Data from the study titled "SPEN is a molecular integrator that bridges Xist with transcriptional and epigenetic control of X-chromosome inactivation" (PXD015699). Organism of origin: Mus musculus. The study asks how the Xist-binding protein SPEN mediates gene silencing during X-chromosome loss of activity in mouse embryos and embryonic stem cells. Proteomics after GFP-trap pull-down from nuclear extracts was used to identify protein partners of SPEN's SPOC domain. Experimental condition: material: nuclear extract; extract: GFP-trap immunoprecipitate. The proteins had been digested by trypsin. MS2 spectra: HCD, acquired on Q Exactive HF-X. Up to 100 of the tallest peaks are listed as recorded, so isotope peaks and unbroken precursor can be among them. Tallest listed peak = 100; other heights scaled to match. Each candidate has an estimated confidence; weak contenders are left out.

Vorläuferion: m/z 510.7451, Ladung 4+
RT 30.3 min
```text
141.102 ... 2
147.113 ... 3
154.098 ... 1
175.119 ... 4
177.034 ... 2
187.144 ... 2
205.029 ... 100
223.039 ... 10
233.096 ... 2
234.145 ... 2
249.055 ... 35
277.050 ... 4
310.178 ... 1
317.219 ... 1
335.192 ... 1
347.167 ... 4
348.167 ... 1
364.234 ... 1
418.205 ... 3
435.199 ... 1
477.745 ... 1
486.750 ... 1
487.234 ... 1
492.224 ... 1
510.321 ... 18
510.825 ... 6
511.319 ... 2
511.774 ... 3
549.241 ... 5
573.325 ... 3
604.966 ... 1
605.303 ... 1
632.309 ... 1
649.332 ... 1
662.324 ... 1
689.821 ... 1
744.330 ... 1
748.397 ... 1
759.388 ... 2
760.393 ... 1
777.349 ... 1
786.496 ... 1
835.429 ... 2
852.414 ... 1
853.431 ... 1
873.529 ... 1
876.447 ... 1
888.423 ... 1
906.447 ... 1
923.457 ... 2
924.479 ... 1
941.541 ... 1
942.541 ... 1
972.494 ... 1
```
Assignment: RYDGGLDSGFHSVDSGSKR
Conf.: highly likely, 90%
Other contenders: none
PTMs: none
Formula: C85H130N28O31
Error: +2.7 ppm
Matched intensity: 8%
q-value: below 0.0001
Assigned peaks:
  175.119 y1
  649.332 y6
  748.397 y7
  835.429 y8
  972.494 y9
  486.750 y9^2+
  632.309 y12^2+
  689.821 y13^2+
  435.199 b3
  492.224 b4
  549.241 b5
  662.324 b6
  777.349 b7
  477.745 y9-H2O^2+